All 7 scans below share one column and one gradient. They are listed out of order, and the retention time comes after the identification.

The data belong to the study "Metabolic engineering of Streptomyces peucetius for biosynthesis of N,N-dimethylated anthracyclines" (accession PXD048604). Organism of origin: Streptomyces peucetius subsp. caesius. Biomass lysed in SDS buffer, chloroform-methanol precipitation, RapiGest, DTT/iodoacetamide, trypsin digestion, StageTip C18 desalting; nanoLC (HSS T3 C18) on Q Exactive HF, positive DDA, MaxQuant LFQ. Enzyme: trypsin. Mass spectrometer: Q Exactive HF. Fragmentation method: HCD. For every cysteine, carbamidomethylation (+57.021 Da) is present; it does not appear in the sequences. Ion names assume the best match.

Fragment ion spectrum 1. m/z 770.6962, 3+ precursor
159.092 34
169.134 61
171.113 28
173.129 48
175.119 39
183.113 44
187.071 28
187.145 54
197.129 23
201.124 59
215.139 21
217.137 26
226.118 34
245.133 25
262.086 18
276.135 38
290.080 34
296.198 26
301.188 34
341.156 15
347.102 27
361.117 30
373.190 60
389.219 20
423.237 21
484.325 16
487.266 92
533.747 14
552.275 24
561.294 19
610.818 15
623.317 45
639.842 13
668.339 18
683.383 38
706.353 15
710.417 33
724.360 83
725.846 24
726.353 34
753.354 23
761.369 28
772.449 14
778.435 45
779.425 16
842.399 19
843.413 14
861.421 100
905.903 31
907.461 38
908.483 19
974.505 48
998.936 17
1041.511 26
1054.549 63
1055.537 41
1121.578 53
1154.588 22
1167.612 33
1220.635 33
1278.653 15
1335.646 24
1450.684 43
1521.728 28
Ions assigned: internal IG (171.113); a2 (173.129); y1 (175.119); b2-H2O (183.113); internal GE (187.071); internal TI-CO (187.145); internal TI-H2O (197.129); b2 (201.124); internal TI (215.139); internal EC-CO (262.086); internal EC (290.080); b3-H2O (296.198); internal GEC (347.102); internal CEA (361.117); y3 (423.237); y4 (552.275); y9++ (561.294); y10++ (610.818); y5 (623.317); y11++ (668.339); y6-H2O (706.353); y6 (724.360); y12++ (725.846); y12++ isotope (726.353); y13++ (761.369); y7-H2O (843.413); y7 (861.421); y15++ (905.903); y8 (974.505); y17++ (998.936); y9 (1121.578); y10 (1220.635); y11 (1335.646); y12 (1450.684); y13 (1521.728)
Candidate peptides:
1. VTIGECEAN[+0.9840]DVFLHTAETFR [very high]
tR = 53.6 min

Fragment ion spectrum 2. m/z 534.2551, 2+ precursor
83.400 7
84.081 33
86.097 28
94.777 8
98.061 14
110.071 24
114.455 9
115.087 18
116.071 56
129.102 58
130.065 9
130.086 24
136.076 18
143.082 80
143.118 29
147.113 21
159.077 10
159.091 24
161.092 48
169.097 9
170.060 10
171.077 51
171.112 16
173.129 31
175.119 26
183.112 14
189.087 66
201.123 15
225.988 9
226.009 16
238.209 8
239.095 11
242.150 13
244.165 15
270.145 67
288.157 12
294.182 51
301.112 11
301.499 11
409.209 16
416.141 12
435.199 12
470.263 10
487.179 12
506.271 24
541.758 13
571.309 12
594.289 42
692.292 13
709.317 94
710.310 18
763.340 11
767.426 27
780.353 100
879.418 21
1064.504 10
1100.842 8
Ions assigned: imm K-NH3 (84.081); y1-H2O (129.102); y1-NH3 (130.086); internal VA-CO (143.118); y1 (147.113); a2 (161.092); b2-H2O (171.077); internal VA (171.112); internal TV-CO (173.129); internal TV-H2O (183.112); b2 (189.087); internal TV (201.123); b3-H2O (270.145); b3 (288.157); y2 (294.182); y3 (409.209); internal N[+0.9840]GQD (416.141); y5 (594.289); y6-NH3 (692.292); y6 (709.317); y7 (780.353); y8 (879.418)
Candidate peptides:
1. STVAN[+0.9840]GQDFK [very high]
tR = 22.0 min

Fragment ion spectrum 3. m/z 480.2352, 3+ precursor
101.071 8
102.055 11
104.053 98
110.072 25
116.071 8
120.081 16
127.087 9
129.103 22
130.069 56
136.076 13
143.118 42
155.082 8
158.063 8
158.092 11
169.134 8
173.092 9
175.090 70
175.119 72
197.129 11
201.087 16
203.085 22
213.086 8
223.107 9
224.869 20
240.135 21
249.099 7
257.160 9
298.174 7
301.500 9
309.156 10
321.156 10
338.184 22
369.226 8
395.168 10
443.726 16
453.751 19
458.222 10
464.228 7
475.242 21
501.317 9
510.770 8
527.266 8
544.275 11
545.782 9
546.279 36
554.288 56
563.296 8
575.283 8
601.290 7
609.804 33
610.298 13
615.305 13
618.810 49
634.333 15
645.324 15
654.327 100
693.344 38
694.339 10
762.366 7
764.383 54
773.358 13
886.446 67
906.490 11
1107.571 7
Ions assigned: imm E (102.055); imm M (104.053); imm H (110.072); imm F (120.081); imm Y (136.076); y1-NH3 (158.092); internal AE-CO (173.092); a2 (175.090); y1 (175.119); internal AE (201.087); b2 (203.085); internal NK[+14.0157] (257.160); y2-NH3 (321.156); y2 (338.184); y7++ (453.751); y3 (475.242); y8++ (510.770); y4 (546.279); y9++ (554.288); y10-H2O++ (609.804); y10-NH3++ (610.298); y10++ (618.810); y11-H2O++ (645.324); y11++ (654.327); y5 (693.344); y6 (764.383); y7 (906.490); y9 (1107.571)
Candidate peptides:
1. MAESNK[+14.0157]AFAHYR [high]
tR = 22.7 min

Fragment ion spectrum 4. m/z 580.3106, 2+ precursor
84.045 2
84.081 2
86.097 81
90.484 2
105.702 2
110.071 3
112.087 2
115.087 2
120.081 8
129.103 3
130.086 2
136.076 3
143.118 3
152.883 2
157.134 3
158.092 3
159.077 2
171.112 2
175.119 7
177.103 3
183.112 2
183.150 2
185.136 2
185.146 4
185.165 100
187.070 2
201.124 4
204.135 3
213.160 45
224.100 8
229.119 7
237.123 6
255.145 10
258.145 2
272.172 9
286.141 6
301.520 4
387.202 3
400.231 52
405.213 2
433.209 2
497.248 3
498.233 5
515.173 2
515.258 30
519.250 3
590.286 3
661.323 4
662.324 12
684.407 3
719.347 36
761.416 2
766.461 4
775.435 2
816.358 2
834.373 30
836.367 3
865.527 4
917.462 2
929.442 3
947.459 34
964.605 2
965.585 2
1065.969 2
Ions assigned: imm L/I (86.097); imm R-NH3 (112.087); imm F (120.081); y1-NH3 (158.092); y1 (175.119); a2 (185.165); internal LD-CO (201.124); b2 (213.160); internal LD (229.119); y2-NH3 (255.145); y2 (272.172); internal LDG (286.141); y4 (400.231); internal LDGF (433.209); y5-NH3 (498.233); y5 (515.258); y6 (662.324); y7 (719.347); y8-H2O (816.358); y8 (834.373); y9-H2O (929.442); y9 (947.459)
Candidate peptides:
1. LVLDGFN[+0.9840]GAPR [very high]
tR = 45.5 min

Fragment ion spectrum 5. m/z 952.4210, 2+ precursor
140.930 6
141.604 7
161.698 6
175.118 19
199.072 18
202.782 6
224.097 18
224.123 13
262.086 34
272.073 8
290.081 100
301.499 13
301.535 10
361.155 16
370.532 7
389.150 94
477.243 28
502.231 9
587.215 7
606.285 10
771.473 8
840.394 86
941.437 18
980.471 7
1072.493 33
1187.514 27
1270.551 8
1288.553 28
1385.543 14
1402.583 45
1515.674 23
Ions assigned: y1 (175.118); a2 (262.086); b2-H2O (272.073); b2 (290.081); a3 (361.155); b3 (389.150); y4 (477.243); b4 (502.231); y5 (606.285); y7 (840.394); y8 (941.437); y9 (1072.493); y10 (1187.514); y11-H2O (1270.551); y11 (1288.553); y12 (1402.583); y13 (1515.674)
Candidate peptides:
1. CEVLNTDMTPHESNTR [very high]
tR = 30.5 min

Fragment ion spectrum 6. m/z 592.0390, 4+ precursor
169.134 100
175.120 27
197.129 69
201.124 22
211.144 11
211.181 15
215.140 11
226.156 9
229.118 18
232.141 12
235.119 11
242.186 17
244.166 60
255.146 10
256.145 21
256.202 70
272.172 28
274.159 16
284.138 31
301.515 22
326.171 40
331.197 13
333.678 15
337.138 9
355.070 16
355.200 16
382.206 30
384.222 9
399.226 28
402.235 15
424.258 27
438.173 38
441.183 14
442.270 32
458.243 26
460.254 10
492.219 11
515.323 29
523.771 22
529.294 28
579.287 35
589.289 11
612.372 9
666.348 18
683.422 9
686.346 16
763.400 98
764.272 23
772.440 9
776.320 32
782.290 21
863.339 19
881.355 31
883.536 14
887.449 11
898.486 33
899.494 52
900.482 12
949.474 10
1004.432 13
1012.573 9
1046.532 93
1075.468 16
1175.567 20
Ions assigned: y1 (175.120); y2-NH3 (255.146); y2 (272.172); internal PVE (326.171); y5++ (333.678); y6++ (382.206); b4 (438.173); b8++ (441.183); y8++ (523.771); y4 (529.294); y9-H2O++ (579.287); internal PWPHA (589.289); y5 (666.348); y11++ (686.346); y6 (763.400); b7-H2O (764.272); b7 (782.290); b8-H2O (863.339); b8 (881.355); y7 (949.474); y8 (1046.532); y9 (1175.567)
Candidate peptides:
1. GHDQPCSVLPVEPWPHAWPR [very high]
tR = 53.1 min

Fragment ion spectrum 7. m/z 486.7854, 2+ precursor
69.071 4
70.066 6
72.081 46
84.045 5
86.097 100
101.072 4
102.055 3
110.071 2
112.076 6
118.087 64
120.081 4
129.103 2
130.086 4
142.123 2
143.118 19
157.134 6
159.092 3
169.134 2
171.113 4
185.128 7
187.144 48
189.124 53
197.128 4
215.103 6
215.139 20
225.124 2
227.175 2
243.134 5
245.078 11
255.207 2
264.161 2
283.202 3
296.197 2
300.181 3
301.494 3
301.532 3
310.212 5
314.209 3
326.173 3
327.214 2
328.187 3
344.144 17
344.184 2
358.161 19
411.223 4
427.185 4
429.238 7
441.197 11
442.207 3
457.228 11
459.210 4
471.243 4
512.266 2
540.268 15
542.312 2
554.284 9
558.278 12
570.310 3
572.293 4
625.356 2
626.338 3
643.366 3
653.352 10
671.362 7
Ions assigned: imm V (72.081); imm E-H2O (84.045); imm L/I (86.097); imm E (102.055); y1 (118.087); internal IA-CO (157.134); y2-H2O (171.113); internal IA (185.128); a2 (187.144); y2 (189.124); b2-H2O (197.128); internal VD (215.103); b2 (215.139); internal EL-H2O (225.124); internal LI (227.175); internal EL (243.134); internal DE (245.078); b3-H2O (296.197); b3 (314.209); internal IVD (328.187); internal VDE (344.144); internal DEL (358.161); b4-H2O (411.223); b4 (429.238); internal IVDE (457.228); internal DELI (471.243); b5-H2O (540.268); b5 (558.278); a6 (643.366); b6-H2O (653.352); b6 (671.362)
Candidate peptides:
1. TIVDELIAV [very high]
tR = 64.6 min